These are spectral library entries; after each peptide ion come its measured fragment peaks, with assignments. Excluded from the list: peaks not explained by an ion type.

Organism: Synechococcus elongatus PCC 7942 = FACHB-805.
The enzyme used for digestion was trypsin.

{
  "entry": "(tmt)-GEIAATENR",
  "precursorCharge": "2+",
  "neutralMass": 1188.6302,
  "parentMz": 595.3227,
  "productMz": [112.087, 158.093, 175.119, 230.170, 272.135, 287.192, 289.162, 388.239, 416.234, 501.323, 529.319, 586.316, 586.810, 590.288, 600.356, 643.398, 661.326, 671.393, 744.445, 754.427, 772.440, 774.411, 873.486, 883.470, 901.482],
  "rel_int": [7, 8, 37, 100, 20, 8, 41, 9, 33, 6, 26, 5, 7, 6, 38, 6, 10, 30, 6, 7, 15, 16, 4, 6, 12],
  "annotation": ["imm(R-NH3)", "y(1)-NH3", "y(1)", "cleaved tag", "y(2)-NH3", "b(1)", "y(2)", "a(2)", "b(2)", "a(3)", "b(3)", "prec-H2O++", "prec-NH3++", "y(5)", "b(4)", "a(5)", "y(6)", "b(5)", "a(6)", "b(6)-H2O", "b(6)", "y(7)", "a(7)", "b(7)-H2O", "b(7)"]
}
ID confidence: confident, 99%

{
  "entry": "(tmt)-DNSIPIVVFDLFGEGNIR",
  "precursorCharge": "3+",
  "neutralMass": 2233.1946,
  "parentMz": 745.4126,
  "productMz": [120.081, 158.093, 175.119, 230.170, 288.203, 310.213, 345.197, 362.171, 459.241, 459.268, 518.278, 528.262, 546.273, 631.361, 641.345, 645.332, 659.356, 756.410, 792.401, 841.500, 869.493, 905.485, 968.562, 1020.513, 1167.580, 1266.647],
  "rel_int": [44, 6, 23, 80, 6, 15, 10, 9, 7, 23, 10, 10, 50, 26, 9, 41, 100, 10, 35, 8, 57, 25, 27, 20, 19, 6],
  "annotation": ["imm(F)", "y(1)-NH3", "y(1)", "cleaved tag", "y(2)", "PIV internal", "b(1)", "VFD internal", "b(2)", "y(4)", "a(3)", "b(3)-H2O", "b(3)", "a(4)", "b(4)-H2O", "y(6)", "b(4)", "b(5)", "y(7)", "a(6)", "b(6)", "y(8)", "b(7)", "y(9)", "y(10)", "y(11)"]
}
ID confidence: probable, 90%

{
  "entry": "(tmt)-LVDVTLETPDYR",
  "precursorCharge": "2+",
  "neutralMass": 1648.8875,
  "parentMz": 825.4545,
  "productMz": [136.076, 158.093, 175.119, 230.171, 315.260, 321.156, 338.182, 343.255, 442.323, 557.350, 651.311, 656.418, 757.466, 1093.555, 1208.579, 1307.649, 1312.724],
  "rel_int": [22, 6, 25, 100, 15, 7, 68, 20, 6, 27, 7, 7, 10, 10, 6, 8, 5],
  "annotation": ["imm(Y)", "y(1)-NH3", "y(1)", "cleaved tag", "a(1)", "y(2)-NH3", "y(2)", "b(1)", "b(2)", "b(3)", "y(5)", "b(4)", "b(5)", "y(9)", "y(10)", "y(11)", "b(10)"]
}
ID confidence: confident, 99%